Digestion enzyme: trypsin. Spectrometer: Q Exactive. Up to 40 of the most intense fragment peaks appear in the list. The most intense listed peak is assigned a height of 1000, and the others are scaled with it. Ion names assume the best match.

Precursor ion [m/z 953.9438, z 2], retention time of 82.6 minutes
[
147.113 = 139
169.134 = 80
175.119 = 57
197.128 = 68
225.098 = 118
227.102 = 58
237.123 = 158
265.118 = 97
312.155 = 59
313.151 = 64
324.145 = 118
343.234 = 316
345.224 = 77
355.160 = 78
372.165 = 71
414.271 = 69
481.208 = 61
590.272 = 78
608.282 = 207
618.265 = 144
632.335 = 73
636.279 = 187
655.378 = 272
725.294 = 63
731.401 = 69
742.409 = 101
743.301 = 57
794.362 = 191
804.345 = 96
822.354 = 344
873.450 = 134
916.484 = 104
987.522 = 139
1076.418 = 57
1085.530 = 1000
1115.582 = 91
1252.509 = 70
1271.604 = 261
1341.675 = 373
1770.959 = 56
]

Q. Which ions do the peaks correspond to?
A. 147.113 y(1), 169.134 internal PV-28, 197.128 internal PV, 225.098 internal SH, 237.123 a(2), 265.118 b(2), 313.151 internal PGSA, 324.145 internal HW, 343.234 y(3), 372.165 internal FSH, 414.271 y(4), 481.208 b(4)-18, 608.282 a(5), 618.265 b(5)-18, 636.279 b(5), 655.378 y(7), 742.409 y(8), 794.362 a(6), 804.345 b(6)-18, 822.354 b(6), 873.450 y(9), 1085.530 y(11), 1252.509 b(10), 1271.604 y(12)

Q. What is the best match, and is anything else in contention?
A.
* TYFSHWPDMSPGSAPVK, probability 0.99

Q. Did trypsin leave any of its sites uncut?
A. None.